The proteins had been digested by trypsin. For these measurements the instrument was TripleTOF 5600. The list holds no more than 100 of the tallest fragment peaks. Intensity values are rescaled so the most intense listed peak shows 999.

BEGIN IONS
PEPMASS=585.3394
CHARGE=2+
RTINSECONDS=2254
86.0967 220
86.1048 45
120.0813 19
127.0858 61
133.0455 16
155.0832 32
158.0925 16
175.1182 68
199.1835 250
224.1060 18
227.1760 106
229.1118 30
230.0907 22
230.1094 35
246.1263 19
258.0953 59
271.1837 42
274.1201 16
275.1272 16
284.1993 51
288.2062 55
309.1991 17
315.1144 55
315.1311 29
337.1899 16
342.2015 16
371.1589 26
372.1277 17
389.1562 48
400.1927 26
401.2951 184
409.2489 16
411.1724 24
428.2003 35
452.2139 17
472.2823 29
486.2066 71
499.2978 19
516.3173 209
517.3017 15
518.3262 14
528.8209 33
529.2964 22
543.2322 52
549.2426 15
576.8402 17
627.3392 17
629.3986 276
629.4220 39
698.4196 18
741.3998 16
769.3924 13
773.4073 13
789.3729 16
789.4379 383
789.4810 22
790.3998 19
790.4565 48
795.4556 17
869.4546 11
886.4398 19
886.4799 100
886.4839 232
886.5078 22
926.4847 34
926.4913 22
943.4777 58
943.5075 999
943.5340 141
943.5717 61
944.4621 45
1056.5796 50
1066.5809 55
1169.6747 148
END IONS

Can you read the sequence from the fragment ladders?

The uncharged mass of the precursor at m/z 585.3394 (2+) is 1168.664 Da.

The y ions, taken from the C-terminus, build up from water plus a proton (19.018):
y1 175.1182: +156.1004 = R
y2 288.2062: +113.0880 = L/I
y3 401.2951: +113.0889 = L/I
y4 516.3173: +115.0222 = D
y5 629.3986: +113.0813 = L/I
y6 789.4379: +160.0393 = C(+57.02)
y7 886.4799: +97.0420 = P
y8 943.5075: +57.0276 = G
y9 1056.5796: +113.0721 = L/I
Mass difference, last y ion to MH+: 113.09 = L/I

b-ion ladder, read starting at the N-terminus, from a single proton (1.007):
b2 227.1760: +226.1687 = a gap consistent with L/I + L/I
b3 284.1993: +57.0233 = G
b 769.3924: +485.1931 = an open gap
How far from the last b ion to MH+ minus water? 382.27 = an open gap

The matched peptide is LLGPC[+57.0215]LDILR, calculated mass 1168.664 Da. The steps do not tell L from I, so the letters chosen there are not shown by the ladders.

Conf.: 0.99
Labelled peaks:
86.10	immonium L/I
127.09	internal GP-CO
155.08	internal GP
158.09	y1-NH3
175.12	y1
199.18	a2
227.18	b2
284.20	b3
288.21	y2
315.11	internal GPC[+57.0215]
342.20	internal LDI
401.30	y3
428.20	internal LGPC[+57.0215]
486.21	internal PC[+57.0215]LD
516.32	y4
629.40	y5
741.40	a7
769.39	b7
789.44	y6
869.45	y7-NH3
886.48	y7
926.48	y8-NH3
943.51	y8
1056.58	y9
1169.67	precursor